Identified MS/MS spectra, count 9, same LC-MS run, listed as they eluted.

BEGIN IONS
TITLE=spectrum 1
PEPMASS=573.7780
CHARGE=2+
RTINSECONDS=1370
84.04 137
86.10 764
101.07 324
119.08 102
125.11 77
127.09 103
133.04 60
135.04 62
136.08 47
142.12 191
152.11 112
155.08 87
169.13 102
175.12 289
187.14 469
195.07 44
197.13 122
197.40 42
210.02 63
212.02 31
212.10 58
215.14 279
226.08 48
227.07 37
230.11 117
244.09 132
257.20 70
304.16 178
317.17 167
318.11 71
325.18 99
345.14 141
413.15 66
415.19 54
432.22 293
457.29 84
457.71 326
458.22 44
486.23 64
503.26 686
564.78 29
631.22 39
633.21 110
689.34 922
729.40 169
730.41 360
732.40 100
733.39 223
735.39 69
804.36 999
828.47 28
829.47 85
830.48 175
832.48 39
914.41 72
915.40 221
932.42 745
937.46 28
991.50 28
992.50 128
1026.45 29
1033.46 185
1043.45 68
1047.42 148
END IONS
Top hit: LTQDWAQER
Probability correct: 90%
Explained peaks: imm E-H2O at 84.04, imm L/I at 86.10, imm Q at 101.07, y1 at 175.12, a2 at 187.14, b2-H2O at 197.13, internal TQ-H2O at 212.10, b2 at 215.14, internal TQ at 230.11, internal QD at 244.09, y2 at 304.16, b3-H2O at 325.18, internal TQD at 345.14, y3-NH3 at 415.19, y3 at 432.22, y7-H2O(2+) at 457.71, b4 at 458.22, y4-NH3 at 486.23, y4 at 503.26, parent-H2O(2+) at 564.78, y5 at 689.34, y6 at 804.36, y7-H2O at 914.41, y7-NH3 at 915.40, y7 at 932.42, y8 at 1033.46

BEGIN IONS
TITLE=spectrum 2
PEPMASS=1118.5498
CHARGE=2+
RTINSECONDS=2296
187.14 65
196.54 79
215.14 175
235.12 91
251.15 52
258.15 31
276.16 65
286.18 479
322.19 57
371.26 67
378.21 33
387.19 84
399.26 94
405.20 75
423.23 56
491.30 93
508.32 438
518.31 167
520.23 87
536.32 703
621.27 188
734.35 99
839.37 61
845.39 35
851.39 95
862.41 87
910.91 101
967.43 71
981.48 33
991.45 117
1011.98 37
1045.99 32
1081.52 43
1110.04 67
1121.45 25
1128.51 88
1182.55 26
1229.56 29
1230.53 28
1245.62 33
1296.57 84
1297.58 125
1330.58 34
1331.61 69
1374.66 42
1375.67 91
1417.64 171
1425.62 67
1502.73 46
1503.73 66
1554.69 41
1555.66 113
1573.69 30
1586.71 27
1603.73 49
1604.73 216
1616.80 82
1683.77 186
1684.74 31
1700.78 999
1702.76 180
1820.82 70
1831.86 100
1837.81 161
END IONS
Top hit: TLAIHPWSTTHEQLTDEEK
Probability correct: 99%
Explained peaks: a2 at 187.14, b2 at 215.14, internal HP at 235.12, internal IH at 251.15, y2-H2O at 258.15, y2 at 276.16, b3 at 286.18, internal AIH at 322.19, a4 at 371.26, y3-H2O at 387.19, b4 at 399.26, y3 at 405.20, a5 at 508.32, b5-H2O at 518.31, y4 at 520.23, b5 at 536.32, y5 at 621.27, y6 at 734.35, y7-NH3 at 845.39, y7 at 862.41, y15-NH3(2+) at 910.91, y8 at 991.45, parent-NH3(2+) at 1110.04, y9 at 1128.51, y10 at 1229.56, b11 at 1245.62, b12 at 1374.66, y12 at 1417.64, b13 at 1502.73, b13 iso1 at 1503.73, y13-NH3 at 1586.71, y13 at 1603.73, y14-NH3 at 1683.77, y14 at 1700.78, y15-NH3 at 1820.82, y15 at 1837.81

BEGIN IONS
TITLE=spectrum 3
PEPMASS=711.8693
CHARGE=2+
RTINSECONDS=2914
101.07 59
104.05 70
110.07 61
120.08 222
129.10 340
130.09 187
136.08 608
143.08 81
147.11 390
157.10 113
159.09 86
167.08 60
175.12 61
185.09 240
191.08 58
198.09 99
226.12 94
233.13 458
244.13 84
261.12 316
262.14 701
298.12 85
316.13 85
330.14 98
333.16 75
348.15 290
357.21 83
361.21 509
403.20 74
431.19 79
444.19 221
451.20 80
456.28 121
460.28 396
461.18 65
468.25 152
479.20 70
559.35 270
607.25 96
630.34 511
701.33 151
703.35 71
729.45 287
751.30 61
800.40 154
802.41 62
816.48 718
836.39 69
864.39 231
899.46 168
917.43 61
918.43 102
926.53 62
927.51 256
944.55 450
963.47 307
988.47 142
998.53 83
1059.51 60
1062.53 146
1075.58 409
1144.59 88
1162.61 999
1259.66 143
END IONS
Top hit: YPSMQSGIVVVDK
Probability correct: 99%
Explained peaks: imm Q at 101.07, imm M at 104.05, y1-H2O at 129.10, y1-NH3 at 130.09, imm Y at 136.08, y1 at 147.11, internal PS-CO at 157.10, internal PS-H2O at 167.08, internal PS at 185.09, a2 at 233.13, y2-H2O at 244.13, b2 at 261.12, y2 at 262.14, internal PSM-H2O at 298.12, internal PSM at 316.13, b3-H2O at 330.14, b3 at 348.15, internal SGIV at 357.21, y3 at 361.21, internal PSMQ at 444.19, a4 at 451.20, y4 at 460.28, b4-H2O at 461.18, b4 at 479.20, y5 at 559.35, b5 at 607.25, y12(2+) at 630.34, y7 at 729.45, b7 at 751.30, y8 at 816.48, a8 at 836.39, b8 at 864.39, y9-H2O at 926.53, y9-NH3 at 927.51, y9 at 944.55, b9 at 963.47, b10 at 1062.53, y10 at 1075.58, y11 at 1162.61, y12 at 1259.66

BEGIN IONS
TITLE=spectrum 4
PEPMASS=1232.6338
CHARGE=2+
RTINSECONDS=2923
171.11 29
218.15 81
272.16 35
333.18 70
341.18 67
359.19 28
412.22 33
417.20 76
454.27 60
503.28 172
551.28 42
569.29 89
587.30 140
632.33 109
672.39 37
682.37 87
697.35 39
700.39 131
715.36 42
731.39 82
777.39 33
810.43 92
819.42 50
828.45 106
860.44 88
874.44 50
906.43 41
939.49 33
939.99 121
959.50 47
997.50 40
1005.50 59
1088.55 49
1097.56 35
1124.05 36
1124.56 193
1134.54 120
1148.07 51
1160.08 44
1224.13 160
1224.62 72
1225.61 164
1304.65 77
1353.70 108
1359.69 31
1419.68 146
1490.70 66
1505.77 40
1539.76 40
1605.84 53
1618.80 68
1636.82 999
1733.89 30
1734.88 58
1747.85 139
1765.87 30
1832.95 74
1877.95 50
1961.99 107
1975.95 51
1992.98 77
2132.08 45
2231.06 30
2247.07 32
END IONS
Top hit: GITSLDLQPGEKHEVEVEGLDAK
Probability correct: 99%
Explained peaks: b2 at 171.11, y2 at 218.15, b3 at 272.16, y3 at 333.18, b4-H2O at 341.18, b4 at 359.19, internal PGEK at 412.22, internal TSLD at 417.20, b5-H2O at 454.27, y5 at 503.28, b6-H2O at 569.29, b6 at 587.30, y6 at 632.33, a7 at 672.39, b7-H2O at 682.37, b7 at 700.39, y7 at 731.39, b8-H2O at 810.43, b8 at 828.45, y8 at 860.44, y16-NH3(2+) at 874.44, y17(2+) at 939.49, y9 at 959.50, y10 at 1088.55, b21(2+) at 1124.05, parent-NH3(2+) at 1224.13, y11 at 1225.61, y12 at 1353.70, b13-NH3 at 1359.69, b14 at 1505.77, y14 at 1539.76, y15-H2O at 1618.80, y15 at 1636.82, b16 at 1733.89, y16-NH3 at 1747.85, b17 at 1832.95, y17 at 1877.95, b18 at 1961.99, y18-NH3 at 1975.95, y18 at 1992.98, b20 at 2132.08

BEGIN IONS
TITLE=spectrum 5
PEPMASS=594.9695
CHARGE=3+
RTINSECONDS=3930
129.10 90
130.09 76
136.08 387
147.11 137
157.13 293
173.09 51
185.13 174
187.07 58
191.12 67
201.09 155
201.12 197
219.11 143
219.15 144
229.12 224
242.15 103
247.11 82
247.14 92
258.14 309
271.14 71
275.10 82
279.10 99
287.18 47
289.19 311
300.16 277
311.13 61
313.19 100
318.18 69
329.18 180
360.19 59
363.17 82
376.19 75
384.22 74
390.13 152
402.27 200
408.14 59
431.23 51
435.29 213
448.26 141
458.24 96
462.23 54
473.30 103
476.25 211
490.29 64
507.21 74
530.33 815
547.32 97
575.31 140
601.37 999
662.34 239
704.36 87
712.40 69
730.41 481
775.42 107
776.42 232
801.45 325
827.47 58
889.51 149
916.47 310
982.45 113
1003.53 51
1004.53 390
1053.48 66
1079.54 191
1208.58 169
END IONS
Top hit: SGIAFVEYDAEAGAIAAK
Probability correct: 99%
Explained peaks: y1-H2O at 129.10, y1-NH3 at 130.09, imm Y at 136.08, y1 at 147.11, internal AE-CO at 173.09, internal DA at 187.07, internal AF-CO at 191.12, internal AE at 201.09, y2-NH3 at 201.12, internal AF at 219.11, internal FV-CO at 219.15, internal VE at 229.12, internal GIA at 242.15, internal FV at 247.14, b3 at 258.14, internal YD at 279.10, y3 at 289.19, internal AGAI at 313.19, internal AFV at 318.18, b4 at 329.18, internal FVE at 376.19, internal EYD-H2O at 390.13, y4 at 402.27, internal EYD at 408.14, a5 at 448.26, b5-H2O at 458.24, y5 at 473.30, b5 at 476.25, internal VEYD at 507.21, y6 at 530.33, a6 at 547.32, b6 at 575.31, y7 at 601.37, b7 at 704.36, y8-H2O at 712.40, y8 at 730.41, y9 at 801.45, y10 at 916.47, b9 at 982.45, b10 at 1053.48, y11 at 1079.54, y12 at 1208.58
Likely interfering peptide: AIDILGDITEK [z=2] - b2 at 185.13, b3 at 300.16, y4 at 490.29, y6 at 662.34, y7 at 775.42, y9 at 1003.53

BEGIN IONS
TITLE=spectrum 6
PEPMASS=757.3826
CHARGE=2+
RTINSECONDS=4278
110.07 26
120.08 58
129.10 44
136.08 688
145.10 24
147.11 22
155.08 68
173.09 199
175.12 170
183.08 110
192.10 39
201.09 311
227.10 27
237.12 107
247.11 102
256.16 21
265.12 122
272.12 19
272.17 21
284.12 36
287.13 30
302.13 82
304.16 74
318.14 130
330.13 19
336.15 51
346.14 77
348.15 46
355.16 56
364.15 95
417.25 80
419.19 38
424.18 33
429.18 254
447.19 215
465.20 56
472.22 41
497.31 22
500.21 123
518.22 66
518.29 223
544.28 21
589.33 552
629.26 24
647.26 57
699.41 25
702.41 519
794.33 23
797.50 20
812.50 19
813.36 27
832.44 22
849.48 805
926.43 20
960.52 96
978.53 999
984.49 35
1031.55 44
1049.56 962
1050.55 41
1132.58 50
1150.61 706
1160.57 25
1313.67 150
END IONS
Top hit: EAYTAEFLATIER
Probability correct: 99%
Explained peaks: imm F at 120.08, imm Y at 136.08, a2 at 173.09, y1 at 175.12, b2-H2O at 183.08, b2 at 201.09, internal YT-CO at 237.12, internal YT-H2O at 247.11, internal YT at 265.12, internal TAE-H2O at 284.12, y2-NH3 at 287.13, internal TAE at 302.13, y2 at 304.16, a3 at 336.15, b3-H2O at 346.14, internal AEF at 348.15, b3 at 364.15, y3 at 417.25, b4-H2O at 447.19, b4 at 465.20, b5-H2O at 518.22, y4 at 518.29, y5 at 589.33, b6-H2O at 647.26, y6 at 702.41, y7 at 849.48, y8-H2O at 960.52, y8 at 978.53, y9-H2O at 1031.55, y9 at 1049.56, y10 at 1150.61, y11 at 1313.67

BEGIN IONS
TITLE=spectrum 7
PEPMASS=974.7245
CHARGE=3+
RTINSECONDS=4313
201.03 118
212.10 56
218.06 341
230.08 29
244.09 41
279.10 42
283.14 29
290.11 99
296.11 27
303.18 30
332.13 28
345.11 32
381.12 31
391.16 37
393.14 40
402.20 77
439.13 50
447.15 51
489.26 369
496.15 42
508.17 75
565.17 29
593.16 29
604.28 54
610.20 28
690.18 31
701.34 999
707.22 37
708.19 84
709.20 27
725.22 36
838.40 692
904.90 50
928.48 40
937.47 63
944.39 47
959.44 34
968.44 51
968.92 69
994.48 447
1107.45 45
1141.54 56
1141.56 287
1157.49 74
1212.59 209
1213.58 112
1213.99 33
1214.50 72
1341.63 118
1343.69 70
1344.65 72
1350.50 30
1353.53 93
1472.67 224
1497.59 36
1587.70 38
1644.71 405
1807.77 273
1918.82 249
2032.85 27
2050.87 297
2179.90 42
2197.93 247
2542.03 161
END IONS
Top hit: GC[Carbamidomethyl]YDNDFDQYGDMEAFGVHPDWQR
Probability correct: 99%
Explained peaks: b2 at 218.06, internal DN at 230.08, internal DQ at 244.09, internal YD at 279.10, y2 at 303.18, internal MEA at 332.13, internal DND at 345.11, b3 at 381.12, internal FDQ at 391.16, internal YDN at 393.14, internal C[Carbamidomethyl]YD at 439.13, internal DMEA at 447.15, y3 at 489.26, b4 at 496.15, internal YDND at 508.17, b5-NH3 at 593.16, y4 at 604.28, y5 at 701.34, b6-NH3 at 708.19, b6 at 725.22, y6 at 838.40, y7 at 937.47, y8 at 994.48, y9 at 1141.56, y10 at 1212.59, y11 at 1341.63, y12 at 1472.67, y13 at 1587.70, y14 at 1644.71, y15 at 1807.77, y16-NH3 at 1918.82, y17-H2O at 2032.85, y17 at 2050.87, y18 at 2197.93, y21 at 2542.03

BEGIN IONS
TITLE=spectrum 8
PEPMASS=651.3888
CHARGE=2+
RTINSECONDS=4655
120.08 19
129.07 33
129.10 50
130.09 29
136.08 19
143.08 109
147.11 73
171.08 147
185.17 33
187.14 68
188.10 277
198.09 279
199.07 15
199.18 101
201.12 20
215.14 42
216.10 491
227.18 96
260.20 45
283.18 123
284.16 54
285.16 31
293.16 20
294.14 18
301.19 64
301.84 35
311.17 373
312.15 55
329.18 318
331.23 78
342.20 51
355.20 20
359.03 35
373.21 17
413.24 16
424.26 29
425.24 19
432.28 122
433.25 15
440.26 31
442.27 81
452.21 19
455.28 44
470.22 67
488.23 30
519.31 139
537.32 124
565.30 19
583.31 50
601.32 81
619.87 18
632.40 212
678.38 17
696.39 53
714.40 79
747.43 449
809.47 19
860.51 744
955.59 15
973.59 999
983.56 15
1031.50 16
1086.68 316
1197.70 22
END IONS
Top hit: NTILLDLSTALK
Probability correct: 99%
Explained peaks: y1-H2O at 129.10, y1-NH3 at 130.09, y1 at 147.11, internal TI-CO at 187.14, a2 at 188.10, b2-H2O at 198.09, b2-NH3 at 199.07, internal IL-CO at 199.18, internal LS at 201.12, internal TI at 215.14, b2 at 216.10, internal IL at 227.18, y2 at 260.20, a3 at 301.19, b3-H2O at 311.17, b3-NH3 at 312.15, b3 at 329.18, y3 at 331.23, internal LLD at 342.20, b4-H2O at 424.26, b4-NH3 at 425.24, y4 at 432.28, b4 at 442.27, internal ILLD at 455.28, y5 at 519.31, y6 at 632.40, y7 at 747.43, y8 at 860.51, y9-H2O at 955.59, y9 at 973.59, y10 at 1086.68

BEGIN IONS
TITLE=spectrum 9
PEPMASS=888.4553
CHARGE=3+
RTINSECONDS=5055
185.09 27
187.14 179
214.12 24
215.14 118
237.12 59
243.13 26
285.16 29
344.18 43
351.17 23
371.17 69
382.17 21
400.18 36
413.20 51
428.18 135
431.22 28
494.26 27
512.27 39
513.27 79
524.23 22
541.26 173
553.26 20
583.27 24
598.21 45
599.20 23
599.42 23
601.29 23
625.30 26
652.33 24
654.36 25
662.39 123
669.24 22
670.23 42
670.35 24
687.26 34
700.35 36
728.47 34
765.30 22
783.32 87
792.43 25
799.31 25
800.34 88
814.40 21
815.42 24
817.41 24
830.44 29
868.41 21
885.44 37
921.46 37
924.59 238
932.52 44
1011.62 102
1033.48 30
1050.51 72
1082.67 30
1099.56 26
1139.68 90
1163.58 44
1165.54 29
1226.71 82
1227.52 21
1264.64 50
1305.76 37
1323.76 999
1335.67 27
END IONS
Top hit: EADDNAALPSENIPSGASPVEVVILR
Probability correct: 90%
Explained peaks: internal PS at 185.09, internal PSGAS at 400.18, internal SPVE at 413.20, internal PSEN at 428.18, internal PSENI at 541.26, b6-H2O at 598.21, b6-NH3 at 599.20, y5 at 599.42, y13(2+) at 662.39, b7-H2O at 669.24, b7-NH3 at 670.23, b7 at 687.26, y6 at 728.47, b8-NH3 at 783.32, b8 at 800.34, y8 at 924.59, y18(2+) at 932.52, y9 at 1011.62, y10 at 1082.67, y11 at 1139.68, y12 at 1226.71, b12 at 1227.52, y13-H2O at 1305.76, y13 at 1323.76

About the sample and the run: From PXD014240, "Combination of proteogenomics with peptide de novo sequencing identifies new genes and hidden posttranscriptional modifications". Sample organism: Sordaria macrospora. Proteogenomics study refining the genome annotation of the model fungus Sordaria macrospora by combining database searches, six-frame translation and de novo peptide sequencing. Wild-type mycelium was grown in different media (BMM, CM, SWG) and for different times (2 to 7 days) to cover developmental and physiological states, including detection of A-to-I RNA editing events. The sample was digested using trypsin.